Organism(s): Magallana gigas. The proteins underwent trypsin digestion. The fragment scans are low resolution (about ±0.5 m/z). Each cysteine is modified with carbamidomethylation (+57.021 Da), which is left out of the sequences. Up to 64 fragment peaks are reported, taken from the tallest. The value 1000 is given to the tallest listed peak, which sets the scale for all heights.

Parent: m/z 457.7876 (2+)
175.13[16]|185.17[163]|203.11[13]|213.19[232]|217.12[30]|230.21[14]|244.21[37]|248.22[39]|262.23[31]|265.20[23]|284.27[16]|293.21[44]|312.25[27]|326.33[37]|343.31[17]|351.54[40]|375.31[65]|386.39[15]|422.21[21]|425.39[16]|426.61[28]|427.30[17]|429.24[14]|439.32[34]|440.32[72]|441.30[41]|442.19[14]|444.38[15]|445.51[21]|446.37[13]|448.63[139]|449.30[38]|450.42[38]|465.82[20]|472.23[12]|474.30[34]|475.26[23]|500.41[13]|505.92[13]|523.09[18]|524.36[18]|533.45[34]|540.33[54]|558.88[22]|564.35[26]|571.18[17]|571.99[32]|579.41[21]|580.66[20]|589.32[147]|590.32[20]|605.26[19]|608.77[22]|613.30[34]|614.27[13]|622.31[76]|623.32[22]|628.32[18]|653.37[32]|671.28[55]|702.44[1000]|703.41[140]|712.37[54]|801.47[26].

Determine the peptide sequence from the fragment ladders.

Taking the precursor at m/z 457.7876 with its charge of 2+, we get a neutral mass of 913.561 Da.

We read the y series from the C-terminus, starting from water plus a proton (19.018):
y2 262.23: +243.21 = a gap that could be D + K/Q, or E + N, or G + W, or R + S
y3 375.31: +113.08 = L/I
y4 474.30: +98.99 = V
y5 589.32: +115.02 = D
y6 702.44: +113.12 = L/I
y7 801.47: +99.03 = V
From the final y ion to the full peptide (MH+): 113.10 = L/I

From a start of one proton (1.007), the b ions read from the N-terminal end:
b2 213.19: +212.18 = a gap that could be D + P, or L/I + V
b3 326.33: +113.14 = L/I
b4 441.30: +114.97 = D
b5 540.33: +99.03 = V
b6 653.37: +113.04 = L/I
MH+ less water exceeds the last b ion by 243.19, corresponding to a gap that could be D + K/Q, or E + N, or G + W, or R + S

So far the sequence reads LVLDVL[243.21], with masses in place of the unread parts. Leu and Ile weigh the same, so both are written L.

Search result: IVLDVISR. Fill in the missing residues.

243.21 = SR (calculated 243.133)
The whole peptide comes to 913.560 Da, against 913.561 measured.

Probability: 0.99
What each peak is: 185.17 (a_2), 213.19 (b_2), 244.21 (y_2-H2O), 262.23 (y_2), 326.33 (b_3), 375.31 (y_3), 441.30 (b_4), 442.19 (b_4 M+1), 448.63 (p-H2O++), 474.30 (y_4), 540.33 (b_5), 589.32 (y_5), 590.32 (y_5 M+1), 653.37 (b_6), 702.44 (y_6), 703.41 (y_6 M+1), 801.47 (y_7)